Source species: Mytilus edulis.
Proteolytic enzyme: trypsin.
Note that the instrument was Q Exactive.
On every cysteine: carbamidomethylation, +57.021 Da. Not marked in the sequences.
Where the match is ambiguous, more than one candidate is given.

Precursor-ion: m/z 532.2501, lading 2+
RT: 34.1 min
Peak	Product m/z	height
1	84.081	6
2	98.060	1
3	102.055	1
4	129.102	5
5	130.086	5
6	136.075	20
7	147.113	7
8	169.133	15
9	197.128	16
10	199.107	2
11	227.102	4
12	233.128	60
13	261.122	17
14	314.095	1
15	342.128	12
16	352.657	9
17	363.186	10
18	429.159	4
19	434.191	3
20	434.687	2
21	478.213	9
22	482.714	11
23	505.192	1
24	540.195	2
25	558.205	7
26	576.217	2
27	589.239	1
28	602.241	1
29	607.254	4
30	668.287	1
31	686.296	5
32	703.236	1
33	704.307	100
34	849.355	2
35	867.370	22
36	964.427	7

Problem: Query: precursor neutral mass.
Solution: 1062.486 Da, which is the difference m/z − 1.00728 multiplied by 2.

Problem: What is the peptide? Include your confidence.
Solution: VPYPEDSEK (confidence 99%)

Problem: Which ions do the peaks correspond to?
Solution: {"y1 +K": 147.113, "y3 +SE": 363.186, "y4 +D": 478.213, "y5 +E": 607.254, "y6 +P": 704.307, "y6^2": 352.657, "y7 +Y": 867.370, "y7^2": 434.191, "y8 +P": 964.427, "y8^2": 482.714, "b2 +VP": 197.128, "y1-H2O": 129.102, "y1-NH3": 130.086, "y5-H2O": 589.239, "y6-H2O": 686.296, "y7-H2O": 849.355, "a2": 169.133, "PE-CO internal": 199.107, "PE internal": 227.102, "PY-CO internal": 233.128, "PY internal": 261.122, "PED internal": 342.128, "PEDS internal": 429.159, "YPED internal": 505.192, "PEDSE internal": 558.205, "PYPED internal": 602.241, "imm(K-NH3)": 84.081, "imm(E)": 102.055, "imm(Y)": 136.075}

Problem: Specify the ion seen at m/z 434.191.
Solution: m/z 434.191 is due to y7^2, that is, the last 7 residues (YPEDSEK), charge 2+.